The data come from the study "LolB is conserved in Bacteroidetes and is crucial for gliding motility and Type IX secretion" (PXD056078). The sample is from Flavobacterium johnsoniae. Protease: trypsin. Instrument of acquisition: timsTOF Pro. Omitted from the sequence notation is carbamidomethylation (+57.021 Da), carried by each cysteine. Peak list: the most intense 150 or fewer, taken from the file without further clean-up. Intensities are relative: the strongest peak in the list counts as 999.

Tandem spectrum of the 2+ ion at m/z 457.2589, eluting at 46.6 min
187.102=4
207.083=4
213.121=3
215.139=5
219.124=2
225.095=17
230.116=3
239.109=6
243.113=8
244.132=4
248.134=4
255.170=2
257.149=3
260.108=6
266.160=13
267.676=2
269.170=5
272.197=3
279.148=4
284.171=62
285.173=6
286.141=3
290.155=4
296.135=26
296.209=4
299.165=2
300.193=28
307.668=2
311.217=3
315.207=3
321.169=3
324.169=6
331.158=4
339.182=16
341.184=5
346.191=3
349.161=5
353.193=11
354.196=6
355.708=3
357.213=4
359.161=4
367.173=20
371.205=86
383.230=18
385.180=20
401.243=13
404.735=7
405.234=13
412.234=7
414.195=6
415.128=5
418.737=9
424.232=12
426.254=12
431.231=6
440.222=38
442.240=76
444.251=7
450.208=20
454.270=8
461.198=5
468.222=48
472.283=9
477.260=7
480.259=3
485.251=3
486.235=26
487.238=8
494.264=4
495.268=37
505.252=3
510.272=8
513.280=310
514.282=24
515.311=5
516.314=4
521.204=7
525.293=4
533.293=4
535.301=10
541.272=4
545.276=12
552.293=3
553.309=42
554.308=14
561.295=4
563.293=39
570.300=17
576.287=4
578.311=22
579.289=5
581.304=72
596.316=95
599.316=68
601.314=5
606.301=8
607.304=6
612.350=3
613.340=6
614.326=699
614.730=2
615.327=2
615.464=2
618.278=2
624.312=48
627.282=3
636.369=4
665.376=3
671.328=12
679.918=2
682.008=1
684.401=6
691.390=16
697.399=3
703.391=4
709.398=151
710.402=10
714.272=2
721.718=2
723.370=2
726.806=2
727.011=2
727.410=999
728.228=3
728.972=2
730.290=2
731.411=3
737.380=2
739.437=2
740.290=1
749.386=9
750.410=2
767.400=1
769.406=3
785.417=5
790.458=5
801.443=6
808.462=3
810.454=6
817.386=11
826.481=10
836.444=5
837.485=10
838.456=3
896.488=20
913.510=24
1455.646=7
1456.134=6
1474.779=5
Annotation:
mz,ion
284.171,y2 +HK
371.205,y3 +S
442.240,y4 +A
513.280,y5 +A
614.326,y6 +T
307.668,y6^2
727.410,y7 +L
826.481,y8 +V
300.193,b3 +SVL
401.243,b4 +T
472.283,b5 +A
767.400,b8 +ASH
266.160,y2-18
353.193,y3-18
424.232,y4-18
495.268,y5-18
248.134,y5-18^2
596.316,y6-18
709.398,y7-18
808.462,y8-18
404.735,y8-18^2
405.234,y8-17^2
383.230,b4-18
454.270,b5-18
749.386,b8-18
272.197,a3
913.510,precursor
215.139,LT internal
230.116,AAS internal
244.132,TAA internal
296.135,ASH internal
357.213,LTAA internal
367.173,AASH internal
285.173,y2 isotope
354.196,y3-18 isotope
514.282,y5 isotope
615.327,y6 isotope
710.402,y7-18 isotope
Putative peptide: SVLTAASHK, secure, 99%
PTMs: none; Chemical formula: C39H68N12O13; Theoretical neutral mass: 912.5029 Da; Share of listed intensity explained: 74%; Backbone bonds with an ion: 8 of 8; Protein match: RagB/SusD domain protein (Fjoh_0404, A5FMX2); Location: 180-188; Protein's organism: Flavobacterium johnsoniae; Observed mass: 912.503 Da